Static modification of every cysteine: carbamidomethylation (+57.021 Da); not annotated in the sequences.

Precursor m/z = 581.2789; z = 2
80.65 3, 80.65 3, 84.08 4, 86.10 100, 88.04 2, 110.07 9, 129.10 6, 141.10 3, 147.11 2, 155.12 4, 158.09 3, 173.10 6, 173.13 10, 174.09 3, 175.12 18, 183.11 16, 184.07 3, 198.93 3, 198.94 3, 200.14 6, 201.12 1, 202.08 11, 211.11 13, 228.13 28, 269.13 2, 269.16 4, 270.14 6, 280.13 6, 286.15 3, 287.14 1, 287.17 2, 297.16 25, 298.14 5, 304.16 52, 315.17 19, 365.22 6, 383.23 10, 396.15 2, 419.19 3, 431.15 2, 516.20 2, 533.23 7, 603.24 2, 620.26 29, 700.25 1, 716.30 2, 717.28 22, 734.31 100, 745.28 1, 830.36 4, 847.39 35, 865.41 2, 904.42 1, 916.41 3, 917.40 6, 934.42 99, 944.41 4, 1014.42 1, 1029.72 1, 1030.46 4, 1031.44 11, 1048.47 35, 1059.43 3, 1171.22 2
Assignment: INSINSNDER
ID confidence: secure
Formula: C45H76N16O20
Monoisotopic mass: 1160.5422 Da
Error: +0.9 ppm
Explained intensity: 87%
Bonds covered: 9 of 9
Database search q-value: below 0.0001
Neutral mass: 1160.543 Da
Residues whose order the peaks leave open: none
Peaks accounted for: 175.12 y1, 304.16 y2, 419.19 y3, 533.23 y4, 620.26 y5, 734.31 y6, 847.39 y7, 934.42 y8, 1048.47 y9, 228.13 b2, 315.17 b3, 158.09 y1-NH3, 286.15 y2-H2O, 287.14 y2-NH3, 516.20 y4-NH3, 603.24 y5-NH3, 716.30 y6-H2O, 717.28 y6-NH3, 830.36 y7-NH3, 916.41 y8-H2O, 917.40 y8-NH3, 1030.46 y9-H2O, 1031.44 y9-NH3, 211.11 b2-NH3, 297.16 b3-H2O, 298.14 b3-NH3, 200.14 a2, 287.17 a3, 173.13 internal SI-CO, 174.09 internal NS-CO, 183.11 internal SI-H2O, 184.07 internal NS-H2O, 201.12 internal SI, 202.08 internal NS, 431.15 internal NSND, 86.10 immonium L/I, 88.04 immonium D

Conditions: Experimental condition: organism: Treponema phagedenis; material: cell pellet. Proteins were digested with trypsin. Instrument: Q Exactive.